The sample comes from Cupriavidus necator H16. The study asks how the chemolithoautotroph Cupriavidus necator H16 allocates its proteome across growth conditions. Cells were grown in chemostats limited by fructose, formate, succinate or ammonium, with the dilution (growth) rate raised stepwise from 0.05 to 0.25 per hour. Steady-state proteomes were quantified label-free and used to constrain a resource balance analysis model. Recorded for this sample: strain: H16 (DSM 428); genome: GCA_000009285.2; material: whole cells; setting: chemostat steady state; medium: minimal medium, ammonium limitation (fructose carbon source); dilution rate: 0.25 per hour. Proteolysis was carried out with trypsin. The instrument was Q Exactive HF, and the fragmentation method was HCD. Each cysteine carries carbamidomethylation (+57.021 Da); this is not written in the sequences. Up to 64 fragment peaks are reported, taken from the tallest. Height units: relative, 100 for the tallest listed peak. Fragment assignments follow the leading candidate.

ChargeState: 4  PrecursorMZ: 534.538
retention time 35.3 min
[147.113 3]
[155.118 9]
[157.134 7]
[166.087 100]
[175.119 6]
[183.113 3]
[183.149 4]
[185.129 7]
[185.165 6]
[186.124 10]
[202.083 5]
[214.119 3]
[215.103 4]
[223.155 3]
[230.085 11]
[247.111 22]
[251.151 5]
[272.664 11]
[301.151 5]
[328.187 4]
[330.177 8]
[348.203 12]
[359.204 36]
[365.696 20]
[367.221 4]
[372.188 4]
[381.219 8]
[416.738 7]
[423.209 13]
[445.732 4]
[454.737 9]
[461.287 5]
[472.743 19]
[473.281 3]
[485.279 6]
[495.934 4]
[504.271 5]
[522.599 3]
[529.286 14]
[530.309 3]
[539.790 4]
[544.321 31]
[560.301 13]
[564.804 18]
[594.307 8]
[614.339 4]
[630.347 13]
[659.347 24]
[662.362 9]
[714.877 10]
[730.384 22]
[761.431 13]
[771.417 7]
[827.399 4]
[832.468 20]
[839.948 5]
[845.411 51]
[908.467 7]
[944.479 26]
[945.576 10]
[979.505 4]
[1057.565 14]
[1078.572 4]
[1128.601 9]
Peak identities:
175.12  y1 +R
359.20  y3 +PS
544.32  y5 +GK
272.66  y5²⁺
659.35  y6 +N(+0.98)
330.18  y6²⁺
730.38  y7 +A
365.70  y7²⁺
845.41  y8 +D
423.21  y8²⁺
944.48  y9 +V
472.74  y9²⁺
1057.57  y10 +L
529.29  y10²⁺
1128.60  y11 +A
564.80  y11²⁺
614.34  y12²⁺ +V
714.88  y14²⁺ +SN
771.42  y15²⁺ +I
839.95  y16²⁺ +H
560.30  y16³⁺
630.35  y18³⁺ +PL
247.11  b2 +VM(+15.99)
594.31  b5 +PLH
908.47  b8 +ISN
454.74  b8²⁺
504.27  b9²⁺ +V
1078.57  b10 +A
539.79  b10²⁺
827.40  y8-H2O
183.11  b2-CH4SO
530.31  b5-CH4SO
445.73  b8-H2O²⁺
157.13  internal-AL-CO
185.13  internal-AL
186.12  internal-GK
202.08  internal-SN
214.12  internal-NV
215.10  internal-VD
223.16  internal-LH-CO
251.15  internal-LH
301.15  internal-SNV
328.19  internal-LVD
348.20  internal-PLH
372.19  internal-SNVA
461.29  internal-PLHI
662.36  internal-PLHISN
Candidate peptides:
* VM(+15.99)PLHISNVALVDAN(+0.98)GKPSR (0.99)
Molecular formula: C92H155N27O29S; Monoisotopic mass: 2134.1205 Da; Matched intensity: 71%; Bonds covered: 14 of 19; Source protein: Large ribosomal subunit protein uL24 (rplX, Q0K630); Protein's organism: Cupriavidus necator; Measured neutral mass: 2134.123 Da; Order not fixed by the main ion series: V1-M2, P3-L4, S7-N8, G16-K17, P18-S19